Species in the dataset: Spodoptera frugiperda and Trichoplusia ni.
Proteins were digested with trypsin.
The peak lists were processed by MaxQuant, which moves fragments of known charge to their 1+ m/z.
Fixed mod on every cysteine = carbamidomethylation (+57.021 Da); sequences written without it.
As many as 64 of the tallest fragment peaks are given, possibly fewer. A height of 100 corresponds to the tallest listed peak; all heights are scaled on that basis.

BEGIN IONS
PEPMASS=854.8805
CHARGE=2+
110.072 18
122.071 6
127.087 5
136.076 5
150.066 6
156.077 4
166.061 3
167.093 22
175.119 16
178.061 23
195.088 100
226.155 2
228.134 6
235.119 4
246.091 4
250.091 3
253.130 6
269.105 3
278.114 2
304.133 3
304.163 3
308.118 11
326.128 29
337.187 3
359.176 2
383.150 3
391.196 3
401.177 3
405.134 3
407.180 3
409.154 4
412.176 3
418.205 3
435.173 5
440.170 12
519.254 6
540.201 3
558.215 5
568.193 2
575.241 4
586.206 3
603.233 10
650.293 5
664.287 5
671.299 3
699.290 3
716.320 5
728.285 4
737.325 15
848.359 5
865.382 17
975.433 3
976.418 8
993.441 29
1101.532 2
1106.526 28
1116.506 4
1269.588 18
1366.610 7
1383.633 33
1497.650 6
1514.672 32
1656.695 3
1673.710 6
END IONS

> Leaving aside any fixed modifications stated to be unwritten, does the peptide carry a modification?
None.

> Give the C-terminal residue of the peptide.
Arginine (R).

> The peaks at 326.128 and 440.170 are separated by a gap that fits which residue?
The residue mass of asparagine (N) is 114.043, which matches the gap of 114.042.

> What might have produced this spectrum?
{"GHMNYLQQSMTNER": "99%"}

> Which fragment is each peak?
| m/z | ion |
|---|---|
| 175.119 | y1 |
| 304.163 | y2 |
| 418.205 | y3 |
| 519.254 | y4 |
| 650.293 | y5 |
| 737.325 | y6 |
| 865.382 | y7 |
| 993.441 | y8 |
| 1106.526 | y9 |
| 1269.588 | y10 |
| 1383.633 | y11 |
| 1514.672 | y12 |
| 195.088 | b2 |
| 326.128 | b3 |
| 440.170 | b4 |
| 603.233 | b5 |
| 716.320 | b6 |
| 401.177 | y3-NH3 |
| 848.359 | y7-NH3 |
| 975.433 | y8-H2O |
| 976.418 | y8-NH3 |
| 1366.610 | y11-NH3 |
| 1497.650 | y12-NH3 |
| 308.118 | b3-H2O |
| 586.206 | b5-NH3 |
| 699.290 | b6-NH3 |
| 167.093 | a2 |
| 412.176 | a4 |
| 575.241 | a5 |
| 246.091 | internal MN |
| 269.105 | internal HM |
| 278.114 | internal NY |
| 383.150 | internal HMN |
| 391.196 | internal NYL |
| 409.154 | internal MNY |
| 110.072 | imm H |
| 136.076 | imm Y |

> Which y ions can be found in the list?
y1, y2, y3, y4, y5, y6, y7, y8, y9, y10, y11 and y12.

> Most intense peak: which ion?
m/z 195.088 is identified as b2, representing the first 2 residues (GH), charge 1+.

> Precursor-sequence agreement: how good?
Taking 854.8801 as the calculated m/z, the error equals +0.4 ppm.

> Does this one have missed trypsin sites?
No, none.